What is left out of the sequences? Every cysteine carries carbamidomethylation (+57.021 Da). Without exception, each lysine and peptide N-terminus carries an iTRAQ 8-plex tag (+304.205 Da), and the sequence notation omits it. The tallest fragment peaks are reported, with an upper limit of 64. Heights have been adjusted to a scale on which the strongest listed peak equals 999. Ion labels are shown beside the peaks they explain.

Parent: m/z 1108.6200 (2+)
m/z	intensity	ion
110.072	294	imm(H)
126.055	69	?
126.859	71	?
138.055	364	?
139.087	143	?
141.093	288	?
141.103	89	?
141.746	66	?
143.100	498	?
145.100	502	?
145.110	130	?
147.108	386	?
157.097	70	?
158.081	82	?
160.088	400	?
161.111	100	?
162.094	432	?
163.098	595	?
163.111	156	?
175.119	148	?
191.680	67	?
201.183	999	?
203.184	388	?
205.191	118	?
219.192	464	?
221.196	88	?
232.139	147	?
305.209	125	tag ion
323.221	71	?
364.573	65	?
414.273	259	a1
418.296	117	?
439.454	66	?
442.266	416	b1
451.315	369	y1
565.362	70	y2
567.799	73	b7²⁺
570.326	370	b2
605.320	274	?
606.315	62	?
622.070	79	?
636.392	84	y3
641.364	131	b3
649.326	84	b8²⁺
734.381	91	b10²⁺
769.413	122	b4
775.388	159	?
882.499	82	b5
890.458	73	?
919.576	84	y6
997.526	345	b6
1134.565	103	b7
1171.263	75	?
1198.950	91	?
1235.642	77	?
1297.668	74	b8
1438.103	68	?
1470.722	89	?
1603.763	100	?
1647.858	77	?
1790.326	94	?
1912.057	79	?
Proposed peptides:
* HQAQIDHYLGLANK | 99%
Mods: only the fixed ones
Elemental formula: C85[13C]14H158N28[15N]2O27
Calculated monoisotopic mass: 2215.2323 Da
Precursor mass error: -3.1 ppm
Matched intensity: 27%
Bond coverage: 12 of 13
Protein match: Reticulon-4 (RTN4, Q9NQC3)
Organism: Homo sapiens
Precursor neutral mass: 2215.225 Da
Stretches of unproven order: L9-G10

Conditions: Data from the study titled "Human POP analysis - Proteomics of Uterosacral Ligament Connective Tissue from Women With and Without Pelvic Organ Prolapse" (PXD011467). The sample was prepared from Homo sapiens. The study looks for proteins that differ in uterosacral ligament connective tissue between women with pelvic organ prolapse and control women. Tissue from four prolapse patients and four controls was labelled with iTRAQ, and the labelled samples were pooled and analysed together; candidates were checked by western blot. The sample: material: uterosacral ligament connective tissue. The protein sample was treated with trypsin for digestion. Mass spectrometer: Q Exactive.